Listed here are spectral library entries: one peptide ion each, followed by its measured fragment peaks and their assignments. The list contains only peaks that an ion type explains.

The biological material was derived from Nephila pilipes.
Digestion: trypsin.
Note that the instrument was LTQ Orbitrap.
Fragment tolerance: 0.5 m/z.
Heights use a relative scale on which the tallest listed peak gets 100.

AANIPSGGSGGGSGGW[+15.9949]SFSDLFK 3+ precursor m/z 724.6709
mass=902.20, height=100 (y19(2+)); mass=893.18, height=57 (y19-18(2+)); mass=1127.39, height=35 (b15); mass=1027.39, height=22 (y8-18); mass=370.11, height=21 (b4); mass=342.22, height=7 (a4); mass=564.24, height=7 (b15(2+)); mass=708.91, height=6 (b17(2+));
mass=940.13, height=5 (b21(2+)); mass=843.44, height=5 (y7); mass=609.45, height=4 (y5); mass=257.18, height=4 (b3); mass=958.71, height=4 (y20(2+)); mass=756.36, height=3 (y6); mass=853.56, height=2 (y18(2+)); mass=883.78, height=2 (b20(2+));
mass=1045.32, height=2 (y8); mass=1004.72, height=2 (b22-18(2+)); mass=1860.75, height=2 (b21-18)
Conf.: probable

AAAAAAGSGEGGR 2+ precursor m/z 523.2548
mass=619.28, height=100 (y7); mass=427.19, height=59 (b6); mass=690.39, height=55 (y8); mass=514.18, height=35 (p-18(2+)); mass=475.29, height=31 (y5); mass=761.32, height=27 (y9); mass=356.07, height=26 (b5); mass=562.30, height=21 (y6);
mass=571.09, height=19 (b8); mass=484.24, height=17 (b7); mass=757.26, height=12 (b10); mass=452.24, height=12 (y11(2+)); mass=289.26, height=11 (y3); mass=553.26, height=9 (b8-18); mass=418.28, height=9 (y4); mass=285.29, height=8 (b4);
mass=832.32, height=8 (y10); mass=628.23, height=4 (b9); mass=871.23, height=4 (b12); mass=257.16, height=3 (a4); mass=232.18, height=3 (y2); mass=672.39, height=3 (y8-18); mass=466.36, height=3 (b7-18); mass=610.23, height=2 (b9-18);
mass=743.43, height=2 (y9-18); mass=416.88, height=2 (y10(2+)); mass=620.34, height=2 (y7 M+1); mass=739.31, height=2 (b10-18)
Conf.: secure

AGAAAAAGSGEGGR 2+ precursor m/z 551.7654
mass=619.27, height=100 (y7); mass=484.17, height=77 (b7); mass=542.89, height=56 (p-18(2+)); mass=690.30, height=45 (y8); mass=475.30, height=42 (y5); mass=541.15, height=37 (b8); mass=413.27, height=34 (b6); mass=761.47, height=32 (y9);
mass=628.23, height=28 (b9); mass=289.26, height=23 (y3); mass=562.43, height=23 (y6); mass=814.25, height=23 (b11); mass=610.33, height=18 (b9-18); mass=418.29, height=18 (y4); mass=523.28, height=18 (b8-18); mass=342.16, height=14 (b5);
mass=685.44, height=11 (b10); mass=466.23, height=11 (b7-18); mass=832.41, height=8 (y10); mass=928.40, height=8 (b13); mass=871.36, height=7 (b12); mass=232.30, height=6 (y2); mass=456.14, height=6 (a7)
Conf.: secure

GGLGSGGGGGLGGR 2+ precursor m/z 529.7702
mass=687.42, height=100 (y9); mass=520.96, height=49 (p-18(2+)); mass=630.38, height=39 (y8); mass=516.48, height=24 (y6); mass=354.09, height=22 (b5-18); mass=573.40, height=21 (y7); mass=372.14, height=17 (b5); mass=411.30, height=17 (b6-18);
mass=688.57, height=12 (y9 M+1); mass=468.32, height=9 (b7-18); mass=344.24, height=9 (a5 or y9(2+)); mass=289.14, height=6 (y3); mass=486.34, height=4 (b7); mass=774.47, height=4 (y10); mass=831.51, height=4 (y11); mass=752.46, height=4 (b11-18);
mass=429.23, height=4 (b6)
Conf.: probable

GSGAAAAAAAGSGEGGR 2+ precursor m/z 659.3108
mass=690.40, height=100 (y8); mass=619.32, height=92 (y7); mass=761.42, height=71 (y9); mass=699.34, height=61 (b10); mass=832.43, height=53 (y10); mass=628.27, height=52 (b9); mass=650.20, height=50 (p-18(2+)); mass=539.27, height=35 (b8-18);
mass=289.20, height=32 (y3); mass=468.32, height=29 (b7-18); mass=557.16, height=28 (b8); mass=903.34, height=27 (y11); mass=974.49, height=22 (y12); mass=1045.47, height=15 (y13); mass=397.06, height=14 (b6-18); mass=326.19, height=13 (b5-18);
mass=672.37, height=11 (y8-18); mass=486.37, height=8 (b7)
Conf.: secure